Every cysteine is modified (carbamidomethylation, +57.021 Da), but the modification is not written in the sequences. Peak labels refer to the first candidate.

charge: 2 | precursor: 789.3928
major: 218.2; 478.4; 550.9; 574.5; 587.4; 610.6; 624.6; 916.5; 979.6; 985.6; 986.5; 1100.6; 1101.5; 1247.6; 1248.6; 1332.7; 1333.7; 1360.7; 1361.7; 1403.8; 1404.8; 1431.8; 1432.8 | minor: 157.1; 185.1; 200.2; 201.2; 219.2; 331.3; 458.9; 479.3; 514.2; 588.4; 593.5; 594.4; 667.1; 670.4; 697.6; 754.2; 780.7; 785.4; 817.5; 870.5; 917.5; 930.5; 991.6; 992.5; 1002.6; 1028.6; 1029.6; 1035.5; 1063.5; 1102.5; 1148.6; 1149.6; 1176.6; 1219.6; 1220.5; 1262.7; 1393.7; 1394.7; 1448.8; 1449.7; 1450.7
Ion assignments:
m/z 218.2: y2 +AK
m/z 331.3: y3 +I
m/z 478.4: y4 +F
m/z 593.5: y5 +D
m/z 991.6: y8 +PWD
m/z 574.5: y9++ +R
m/z 1262.7: y10 +D
m/z 1393.7: y11 +M
m/z 697.6: y11++
m/z 754.2: y12++ +L
m/z 185.1: b2 +AL
m/z 587.4: b5 +MDR
m/z 870.5: b7 +PW
m/z 985.6: b8 +D
m/z 1100.6: b9 +D
m/z 550.9: b9++
m/z 1247.6: b10 +F
m/z 624.6: b10++
m/z 1360.7: b11 +I
m/z 1431.8: b12 +A
m/z 200.2: y2-H2O
m/z 157.1: a2
m/z 1219.6: a10
m/z 1332.7: a11
m/z 1403.8: a12
m/z 479.3: y4 M+1
m/z 588.4: b5 M+1
m/z 594.4: y5 M+1
m/z 986.5: b8 M+1
m/z 992.5: y8 M+1
m/z 1101.5: b9 M+1
m/z 1248.6: b10 M+1
m/z 1361.7: b11 M+1
m/z 1394.7: y11 M+1
m/z 1432.8: b12 M+1
Plausible peptides:
1. ALMDRPWDDFIAK | 99%
Theoretical neutral mass: 1576.7708 Da
Bond coverage: 11 of 12
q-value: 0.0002
Observed mass: 1576.771 Da
Order not fixed by the main ion series: P6-W7

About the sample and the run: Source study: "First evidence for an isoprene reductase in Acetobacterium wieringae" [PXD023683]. Sample details: organism: enrichment culture (Acetobacterium wieringae and Comamonas sp.); material: cells; medium: H2/bicarbonate minimal medium; treatment: isoprene; time: 10 days. Protease used: trypsin. Acquisition details: instrument Orbitrap Fusion Lumos, fragmentation HCD. Fragment masses are of low resolution, good to about 0.5 m/z.